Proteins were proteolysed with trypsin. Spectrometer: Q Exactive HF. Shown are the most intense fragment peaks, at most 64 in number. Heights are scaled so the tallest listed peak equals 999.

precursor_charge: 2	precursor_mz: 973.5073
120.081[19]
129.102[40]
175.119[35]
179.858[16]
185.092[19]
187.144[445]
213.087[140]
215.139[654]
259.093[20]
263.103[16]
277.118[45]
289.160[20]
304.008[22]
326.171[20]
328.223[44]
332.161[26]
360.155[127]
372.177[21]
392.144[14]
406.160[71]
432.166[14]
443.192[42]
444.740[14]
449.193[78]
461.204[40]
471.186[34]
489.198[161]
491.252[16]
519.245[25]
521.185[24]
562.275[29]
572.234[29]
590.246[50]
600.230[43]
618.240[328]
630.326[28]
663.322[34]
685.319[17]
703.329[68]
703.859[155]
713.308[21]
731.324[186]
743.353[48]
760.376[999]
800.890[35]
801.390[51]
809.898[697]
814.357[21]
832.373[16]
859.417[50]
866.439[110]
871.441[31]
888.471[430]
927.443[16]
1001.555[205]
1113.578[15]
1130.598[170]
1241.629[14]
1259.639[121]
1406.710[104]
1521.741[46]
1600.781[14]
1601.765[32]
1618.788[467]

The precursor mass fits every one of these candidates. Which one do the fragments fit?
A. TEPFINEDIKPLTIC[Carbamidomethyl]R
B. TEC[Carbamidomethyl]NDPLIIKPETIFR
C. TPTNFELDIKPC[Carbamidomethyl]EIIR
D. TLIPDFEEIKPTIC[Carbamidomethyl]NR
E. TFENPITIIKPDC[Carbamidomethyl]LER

Pick D, TLIPDFEEIKPTIC[Carbamidomethyl]NR.

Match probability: 99%
Fragment annotation: 175.119 = y1, 289.160 = y2, 449.193 = y3, 562.275 = y4, 663.322 = y5, 760.376 = y6, 888.471 = y7, 1001.555 = y8, 1130.598 = y9, 1259.639 = y10, 630.326 = y10^2, 1406.710 = y11, 703.859 = y11^2, 1521.741 = y12, 1618.788 = y13, 809.898 = y13^2, 866.439 = y14^2, 215.139 = b2, 328.223 = b3, 432.166 = y3-NH3, 743.353 = y6-NH3, 871.441 = y7-NH3, 1113.578 = y9-NH3, 1241.629 = y10-H2O, 1600.781 = y13-H2O, 1601.765 = y13-NH3, 800.890 = y13-H2O^2, 801.390 = y13-NH3^2, 927.443 = b8-H2O, 187.144 = a2, 185.092 = int. PD-CO, 213.087 = int. PD, 259.093 = int. EE, 263.103 = int. DF, 277.118 = int. FE, 326.171 = int. IPD, 360.155 = int. PDF, 372.177 = int. EEI, 392.144 = int. DFE, 406.160 = int. FEE, 489.198 = int. PDFE, 519.245 = int. FEEI, 521.185 = int. DFEE, 618.240 = int. PDFEE, 731.324 = int. PDFEEI, 120.081 = F immonium